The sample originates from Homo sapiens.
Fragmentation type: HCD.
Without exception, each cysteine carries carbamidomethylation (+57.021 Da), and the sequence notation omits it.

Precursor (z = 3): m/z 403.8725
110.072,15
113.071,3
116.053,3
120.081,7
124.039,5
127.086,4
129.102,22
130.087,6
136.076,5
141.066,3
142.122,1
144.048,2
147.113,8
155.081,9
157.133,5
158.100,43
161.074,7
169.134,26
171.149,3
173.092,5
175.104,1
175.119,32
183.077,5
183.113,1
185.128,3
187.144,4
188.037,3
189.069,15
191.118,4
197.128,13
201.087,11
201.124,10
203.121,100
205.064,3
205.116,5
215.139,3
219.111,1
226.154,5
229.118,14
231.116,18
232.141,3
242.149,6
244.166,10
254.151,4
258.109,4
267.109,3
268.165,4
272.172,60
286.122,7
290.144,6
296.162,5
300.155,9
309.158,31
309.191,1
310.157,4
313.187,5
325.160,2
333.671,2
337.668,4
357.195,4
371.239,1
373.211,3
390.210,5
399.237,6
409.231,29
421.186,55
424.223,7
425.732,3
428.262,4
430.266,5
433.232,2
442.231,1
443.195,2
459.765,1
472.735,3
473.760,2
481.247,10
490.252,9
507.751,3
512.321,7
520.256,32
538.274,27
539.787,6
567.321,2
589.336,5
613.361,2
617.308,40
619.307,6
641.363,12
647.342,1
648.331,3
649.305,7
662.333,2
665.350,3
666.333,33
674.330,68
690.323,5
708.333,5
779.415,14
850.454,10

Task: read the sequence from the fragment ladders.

Neutral precursor mass: 1208.596 Da, from m/z 403.8725 at charge 3+.

Start at 19.018 (water plus a proton) and follow the y series from the C-terminus:
y1 175.119: +156.101 = R
y2 272.172: +97.053 = P
y3 409.231: +137.059 = H
y4 538.274: +129.043 = E
y5 666.333: +128.059 = Q
y6 779.415: +113.082 = L/I
y7 850.454: +71.039 = A
Whole peptide (MH+) minus the last y ion: 359.15 = an open gap

Together the steps give [359.15]ALQEHPR, with each open stretch written as its mass. Mass does not tell L from I, so L stands for either.

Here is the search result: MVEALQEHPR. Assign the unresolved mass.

359.15: MVE, 359.151 by calculation
Calculated mass 1208.597 Da; observed 1208.596 Da.

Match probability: 99%
Peak identities:
110.072	immonium H
157.133	internal AL-28
173.092	internal EA-28
175.119	y_1
183.077	internal EA-18
185.128	internal AL
201.087	internal EA
201.124	internal VE-28
203.121	a_2
205.116	y_3^2
229.118	internal VE
231.116	b_2
242.149	internal LQ
258.109	internal QE
267.109	internal EH
272.172	y_2
300.155	internal VEA
313.187	internal ALQ
325.160	y_5-17^2
333.671	y_5^2
390.210	y_6^2
409.231	y_3
425.732	y_7^2
442.231	internal EALQ
481.247	y_8-18^2
490.252	y_8^2
538.274	y_4
539.787	y_9^2
649.305	y_5-17
666.333	y_5
779.415	y_6
850.454	y_7